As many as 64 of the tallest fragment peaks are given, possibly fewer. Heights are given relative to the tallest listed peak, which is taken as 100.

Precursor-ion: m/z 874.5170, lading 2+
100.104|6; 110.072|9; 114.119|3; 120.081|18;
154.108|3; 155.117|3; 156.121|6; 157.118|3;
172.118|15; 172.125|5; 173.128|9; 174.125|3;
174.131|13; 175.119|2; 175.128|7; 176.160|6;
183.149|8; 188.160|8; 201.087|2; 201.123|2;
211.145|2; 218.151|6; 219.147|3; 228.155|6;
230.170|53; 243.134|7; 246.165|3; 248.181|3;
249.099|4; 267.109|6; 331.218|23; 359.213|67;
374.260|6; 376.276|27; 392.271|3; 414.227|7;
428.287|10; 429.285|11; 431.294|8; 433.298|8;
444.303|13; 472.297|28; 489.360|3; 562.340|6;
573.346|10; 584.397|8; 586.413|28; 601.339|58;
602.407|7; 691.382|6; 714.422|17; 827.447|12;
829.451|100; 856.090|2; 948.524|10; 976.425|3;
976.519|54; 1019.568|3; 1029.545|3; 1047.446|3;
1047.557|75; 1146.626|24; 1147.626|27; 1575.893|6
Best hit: (tmt)-EIELDFAVP(ox)LK(tmt)
Certainty: 90%
PTMs: a TMT 6/10/11-plex tag on the N-terminus, oxidation on P9 and a TMT 6/10/11-plex tag on K11 | Molecular formula: C76[13C]8H136N14[15N]2O23 | Mass error: +1.2 ppm | Bonds covered: 10 of 10 | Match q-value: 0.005 | Protein's organism: Mus musculus
Labelled peaks:
376.276: y(1)
489.360: y(2)
602.407: y(3)
359.213: b(1)
472.297: b(2)
601.339: b(3)
714.422: b(4)
829.451: b(5)
976.519: b(6)
1047.557: b(7)
1146.626: b(8)
584.397: y(3)-H2O
1029.545: b(7)-H2O
331.218: a(1)
444.303: a(2)
573.346: a(3)
948.524: a(6)
1019.568: a(7)
243.134: internal IE
120.081: F immonium
230.170: intact tag
1147.626: b(8) isotope

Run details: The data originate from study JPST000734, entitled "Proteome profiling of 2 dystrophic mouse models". The sample was obtained from Mus musculus. Muscle cryosections lysed in SDS, filter-aided digestion with trypsin, TMT10plex labelling, IPG-IEF pH 3.7-4.9 peptide fractionation; nanoLC C18 with DMSO/formic acid gradient, Q Exactive data-dependent top-5 HCD. Sample details: strain: C57BL/6 background; material: tibialis anterior muscle; health: mixed: healthy and Duchenne muscular dystrophy models; time: 16 weeks of age; multiplexed genotypes: wild type, mdx, mdx52 (3 mice each); fraction: IEF fraction 25. Digestion was done with trypsin. Fragmentation was carried out by HCD, with Q Exactive as the instrument.